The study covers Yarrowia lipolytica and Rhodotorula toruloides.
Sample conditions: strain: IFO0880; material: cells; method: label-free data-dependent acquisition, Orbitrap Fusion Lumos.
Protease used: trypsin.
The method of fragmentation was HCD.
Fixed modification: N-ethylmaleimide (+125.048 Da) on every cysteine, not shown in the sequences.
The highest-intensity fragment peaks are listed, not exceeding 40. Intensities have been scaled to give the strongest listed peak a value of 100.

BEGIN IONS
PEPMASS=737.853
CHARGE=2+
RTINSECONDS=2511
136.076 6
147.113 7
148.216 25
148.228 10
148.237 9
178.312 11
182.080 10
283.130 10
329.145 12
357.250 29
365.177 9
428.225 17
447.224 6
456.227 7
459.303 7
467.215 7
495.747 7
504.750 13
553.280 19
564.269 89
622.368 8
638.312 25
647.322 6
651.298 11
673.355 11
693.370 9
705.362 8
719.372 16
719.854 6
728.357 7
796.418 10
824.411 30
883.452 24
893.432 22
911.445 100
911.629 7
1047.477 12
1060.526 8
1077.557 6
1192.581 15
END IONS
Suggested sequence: SPSRPPAMSPPSTY (secure, 99%)
Mods: none; Formula: C64H99N17O21S; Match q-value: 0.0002; Observed mass: 1473.691 Da; Specificity: one end was not made by the enzyme; Residues whose order the peaks leave open: S1-R4, P5-A7
Matched peaks:
136.076: imm. Y
182.080: y1
283.130: y2
428.225: b4
447.224: b9-H2O++
456.227: b9++
467.215: y4
495.747: b10-H2O++
504.750: b10++
553.280: b11++
564.269: y5
638.312: b13-H2O++
647.322: b13++
651.298: y6
693.370: b7
796.418: a8
824.411: b8
883.452: a9
893.432: b9-H2O
911.445: b9
1047.477: y10
1192.581: b12